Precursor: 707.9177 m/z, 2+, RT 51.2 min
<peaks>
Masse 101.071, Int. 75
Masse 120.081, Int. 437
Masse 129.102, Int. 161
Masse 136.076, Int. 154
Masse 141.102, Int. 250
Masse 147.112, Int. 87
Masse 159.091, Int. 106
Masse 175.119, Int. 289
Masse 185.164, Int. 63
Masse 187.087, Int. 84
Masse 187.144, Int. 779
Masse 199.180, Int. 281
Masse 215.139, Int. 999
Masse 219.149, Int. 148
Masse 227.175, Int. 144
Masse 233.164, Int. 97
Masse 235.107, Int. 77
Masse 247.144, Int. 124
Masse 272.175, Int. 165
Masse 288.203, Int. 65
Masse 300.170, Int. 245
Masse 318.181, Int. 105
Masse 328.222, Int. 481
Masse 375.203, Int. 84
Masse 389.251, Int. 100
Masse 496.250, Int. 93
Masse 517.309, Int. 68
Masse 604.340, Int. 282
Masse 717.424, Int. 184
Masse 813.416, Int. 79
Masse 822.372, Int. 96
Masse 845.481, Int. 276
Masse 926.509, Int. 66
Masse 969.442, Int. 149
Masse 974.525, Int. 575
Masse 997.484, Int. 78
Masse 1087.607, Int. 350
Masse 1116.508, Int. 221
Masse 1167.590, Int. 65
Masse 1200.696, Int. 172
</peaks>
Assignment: TLLIEQLSQTLR
Certainty: 0.99
Other contenders: -
Modifications: none
Molecular formula: C62H111N17O20
Precursor error: +1.2 ppm
Matched intensity: 61%
Precursor neutral mass: 1413.821 Da
Residues whose order the peaks leave open: T1-L2
Marked peaks: b(2) = 215.139 | a(2) = 187.144 | y(8) = 974.525 | b(3) = 328.222 | y(9) = 1087.607 | y(1) = 175.119 | y(5) = 604.340 | int(LL-CO) = 199.180 | y(7) = 845.481 | y(6) = 717.424 | y(10) = 1200.696 | int(LL) = 227.175 | y(3) = 389.251 | imm Q = 101.071 | y(4) = 517.309 | y(2) = 288.203

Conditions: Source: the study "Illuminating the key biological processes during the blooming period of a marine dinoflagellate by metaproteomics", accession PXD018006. The analysed material came from Prorocentrum donghaiense. Experimental condition: material: cells (field phytoplankton); setting: coastal sea, dinoflagellate bloom area; extract: tryptic peptides, high-pH reversed-phase fraction. The proteins were cleaved with trypsin. Precursors were fragmented using HCD; instrument: Q Exactive HF.